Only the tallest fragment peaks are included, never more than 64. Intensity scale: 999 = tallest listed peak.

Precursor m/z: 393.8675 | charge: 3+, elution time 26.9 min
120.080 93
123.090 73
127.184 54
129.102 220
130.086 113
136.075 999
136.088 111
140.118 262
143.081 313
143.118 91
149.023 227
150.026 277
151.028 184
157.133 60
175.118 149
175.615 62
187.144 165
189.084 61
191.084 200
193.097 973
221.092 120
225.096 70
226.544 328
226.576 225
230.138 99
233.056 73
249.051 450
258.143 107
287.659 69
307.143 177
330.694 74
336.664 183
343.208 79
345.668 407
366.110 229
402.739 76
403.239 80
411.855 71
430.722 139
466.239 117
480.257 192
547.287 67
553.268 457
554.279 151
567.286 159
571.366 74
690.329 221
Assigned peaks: 175.12 (y1) | 466.24 (y4) | 553.27 (y5) | 690.33 (y6) | 345.67 (y6 2+) | 430.72 (y8 2+) | 480.26 (y9 2+) | 221.09 (b2) | 336.66 (y6-H2O 2+) | 193.10 (a2) | 225.10 (internal HS) | 120.08 (immonium F) | 136.08 (immonium Y)
Putative peptide: GYVGIHSSGFR [near certain]
Mods: none | Formula: C53H78N16O15 | Intensity explained: 45% | Bond coverage: 6 of 10 | Measured neutral mass: 1178.581 Da | Residues whose order the peaks leave open: G1-Y2, G4-I5, S8-F10

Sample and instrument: Sample origin: Arabidopsis thaliana. The sample was digested using trypsin. Instrument = Orbitrap Exploris 480; fragmentation = HCD.